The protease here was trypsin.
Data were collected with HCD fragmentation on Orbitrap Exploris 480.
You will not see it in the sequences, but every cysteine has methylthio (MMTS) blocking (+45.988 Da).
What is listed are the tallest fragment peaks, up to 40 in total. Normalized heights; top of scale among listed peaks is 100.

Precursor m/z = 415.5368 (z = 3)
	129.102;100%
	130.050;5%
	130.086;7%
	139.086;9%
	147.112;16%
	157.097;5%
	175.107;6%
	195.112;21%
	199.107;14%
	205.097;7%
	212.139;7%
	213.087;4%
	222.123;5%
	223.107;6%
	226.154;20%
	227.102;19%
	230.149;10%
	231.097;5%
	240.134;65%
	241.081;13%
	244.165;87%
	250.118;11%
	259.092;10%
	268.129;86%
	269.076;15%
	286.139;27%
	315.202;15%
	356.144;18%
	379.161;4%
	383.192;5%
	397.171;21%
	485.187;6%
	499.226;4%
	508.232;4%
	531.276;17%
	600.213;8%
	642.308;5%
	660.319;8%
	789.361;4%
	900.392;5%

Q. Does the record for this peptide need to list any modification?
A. No, none to report.

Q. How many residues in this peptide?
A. 11 residues.

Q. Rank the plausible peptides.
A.
* TKPEEEDTAPK (confident)

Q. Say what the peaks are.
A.
- y1, 147.112
- y2, 244.165
- y3, 315.202
- y5, 531.276
- y6, 660.319
- y7, 789.361
- y9++, 508.232
- b2, 230.149
- y1-H2O, 129.102
- y1-NH3, 130.086
- y2-H2O, 226.154
- y6-H2O, 642.308
- y8-H2O, 900.392
- y9-H2O++, 499.226
- b2-H2O, 212.139
- int. PEE, 356.144
- int. PEEE, 485.187
- int. PEEED, 600.213

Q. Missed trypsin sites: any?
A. It has none.

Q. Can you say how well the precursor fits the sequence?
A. The expected m/z is 415.5383, making the error -3.7 ppm.

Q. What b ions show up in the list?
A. b2.

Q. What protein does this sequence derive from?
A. Putative rRNA methyltransferase (AXG93_1774s1070, A0A176W1Q6), residues 361 to 371.